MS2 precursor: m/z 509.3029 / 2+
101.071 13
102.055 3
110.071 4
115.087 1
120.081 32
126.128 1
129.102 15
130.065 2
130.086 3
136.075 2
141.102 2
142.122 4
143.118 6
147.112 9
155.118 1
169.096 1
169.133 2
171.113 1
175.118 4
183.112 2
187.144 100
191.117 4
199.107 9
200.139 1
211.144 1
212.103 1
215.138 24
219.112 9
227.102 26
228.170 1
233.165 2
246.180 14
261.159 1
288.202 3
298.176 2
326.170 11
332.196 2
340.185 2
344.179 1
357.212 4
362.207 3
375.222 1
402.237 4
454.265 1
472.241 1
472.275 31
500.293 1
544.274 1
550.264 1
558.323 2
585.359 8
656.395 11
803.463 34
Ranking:
#1 TLFALPEVK - confident
Theoretical neutral mass: 1016.5906 Da; Error: +0.6 ppm; Bonds covered: 7 of 8; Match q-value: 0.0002; Stretches of unproven order: T1-L2
What each peak is: 102.055: Imm-E | 120.081: Imm-F | 129.102: y1-H2O | 130.086: y1-NH3 | 147.112: y1 | 187.144: a2 | 191.117: int. FA-CO | 199.107: int. PE-CO | 211.144: int. LP | 215.138: b2 | 219.112: int. FA | 227.102: int. PE | 228.170: y2-H2O | 233.165: int. LF-CO | 246.180: y2 | 261.159: int. LF | 326.170: int. PEV | 332.196: int. LFA | 340.185: int. LPE | 357.212: y3-H2O | 362.207: b3 | 375.222: y3 | 402.237: y7++ | 454.265: y4-H2O | 472.275: y4 | 500.293: precursor-H2O++ | 585.359: y5 | 656.395: y6 | 803.463: y7

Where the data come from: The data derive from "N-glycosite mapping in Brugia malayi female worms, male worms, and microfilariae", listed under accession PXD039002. Organism: Brugia malayi. Conditions of this sample: material: whole worms; time: adult male; treatment: PNGase F deglycosylation in 18O water; extract: total tryptic peptides (no enrichment). Cleaved with trypsin. Data acquired on Q Exactive.